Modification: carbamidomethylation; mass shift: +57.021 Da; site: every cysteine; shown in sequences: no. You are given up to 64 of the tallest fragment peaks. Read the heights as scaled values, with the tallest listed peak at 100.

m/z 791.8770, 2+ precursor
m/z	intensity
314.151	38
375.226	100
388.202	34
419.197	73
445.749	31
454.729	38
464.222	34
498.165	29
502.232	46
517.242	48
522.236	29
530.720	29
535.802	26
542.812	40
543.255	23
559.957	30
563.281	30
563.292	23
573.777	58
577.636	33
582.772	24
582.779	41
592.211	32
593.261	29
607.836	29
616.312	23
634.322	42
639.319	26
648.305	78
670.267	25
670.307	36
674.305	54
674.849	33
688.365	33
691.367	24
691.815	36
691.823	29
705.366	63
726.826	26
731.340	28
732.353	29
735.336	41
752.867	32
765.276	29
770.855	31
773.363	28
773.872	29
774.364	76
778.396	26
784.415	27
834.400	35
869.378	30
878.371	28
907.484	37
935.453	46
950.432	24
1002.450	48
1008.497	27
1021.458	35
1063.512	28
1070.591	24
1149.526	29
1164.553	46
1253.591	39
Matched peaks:
375.23	y3
563.28	y5
634.32	y6
705.37	y7
834.40	y8
935.45	y9
1063.51	y10
1164.55	y11
582.78	y11²⁺
691.82	y13²⁺
735.34	y14²⁺
419.20	b4
648.31	b6
616.31	y6-H2O
573.78	y11-H2O²⁺
726.83	y14-NH3²⁺
314.15	b3-H2O
502.23	b5-H2O
731.34	b7-H2O
1002.45	b10-H2O
Match: LSMSTQTEAAGMLDK
Conf.: confident
Formula: C64H111N17O25S2
Precursor mass error: +1.0 ppm
Share of listed intensity explained: 40%
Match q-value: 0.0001
Source protein: Transcription initiation factor IIB (NEF87_002283, A0ABY6HR68)
Organism: Candidatus Lokiarchaeum
Precursor neutral mass: 1581.739 Da
Residues whose order the peaks leave open: M3-S4, G11-M12, L13-K15

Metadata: Species of origin: Candidatus Lokiarchaeum ossiferum. Recorded for this sample: material: formaldehyde-crosslinked cell lysate; treatment: anti-Lokiactin antibody pull-down; extract: immunoprecipitation, on-bead digest. Enzyme used for proteolysis: trypsin. The mass spectrometer used for acquisition was timsTOF HT.